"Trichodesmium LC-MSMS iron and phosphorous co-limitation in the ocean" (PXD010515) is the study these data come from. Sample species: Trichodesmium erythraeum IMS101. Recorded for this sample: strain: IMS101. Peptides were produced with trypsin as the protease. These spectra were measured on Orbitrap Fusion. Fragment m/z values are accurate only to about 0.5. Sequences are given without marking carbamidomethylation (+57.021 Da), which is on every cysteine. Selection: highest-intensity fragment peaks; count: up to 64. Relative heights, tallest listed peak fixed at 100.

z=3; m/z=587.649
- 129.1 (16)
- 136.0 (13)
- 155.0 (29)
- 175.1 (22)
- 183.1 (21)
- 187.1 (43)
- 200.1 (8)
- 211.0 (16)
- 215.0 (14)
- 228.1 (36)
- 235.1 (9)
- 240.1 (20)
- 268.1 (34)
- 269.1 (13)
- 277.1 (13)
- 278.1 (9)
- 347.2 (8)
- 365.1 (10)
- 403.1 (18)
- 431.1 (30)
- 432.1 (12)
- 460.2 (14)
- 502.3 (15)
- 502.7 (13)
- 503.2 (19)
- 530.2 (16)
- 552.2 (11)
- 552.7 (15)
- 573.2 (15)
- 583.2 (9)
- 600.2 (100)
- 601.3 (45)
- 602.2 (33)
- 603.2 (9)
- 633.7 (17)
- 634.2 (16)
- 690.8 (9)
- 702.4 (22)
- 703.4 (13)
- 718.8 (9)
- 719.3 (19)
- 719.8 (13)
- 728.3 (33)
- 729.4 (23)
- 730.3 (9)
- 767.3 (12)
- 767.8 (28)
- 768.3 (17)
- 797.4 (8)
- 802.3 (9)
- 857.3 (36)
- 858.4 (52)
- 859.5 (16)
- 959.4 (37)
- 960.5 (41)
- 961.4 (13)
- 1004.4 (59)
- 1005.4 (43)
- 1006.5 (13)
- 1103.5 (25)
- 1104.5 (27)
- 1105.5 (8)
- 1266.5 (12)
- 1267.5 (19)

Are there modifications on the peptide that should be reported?
No, none.

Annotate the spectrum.
ion	m/z
y1	175.1
y4	503.2
y5	600.2
y6	728.3
y7	857.3
y8	1004.4
y8 2+	502.7
y9	1103.5
y9 2+	552.7
y10	1266.5
y10 2+	633.7
y11 2+	690.8
y12 2+	719.3
y13 2+	767.8
b2	228.1
y5-NH3	583.2
b2-NH3	211.0
a2	200.1
b4-NH3 or y6 2+	365.1
immonium Y	136.0
y5 isotope	601.3
y8 isotope	1005.4

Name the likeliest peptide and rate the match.
INPGLYVFEKPQAER, probability 99%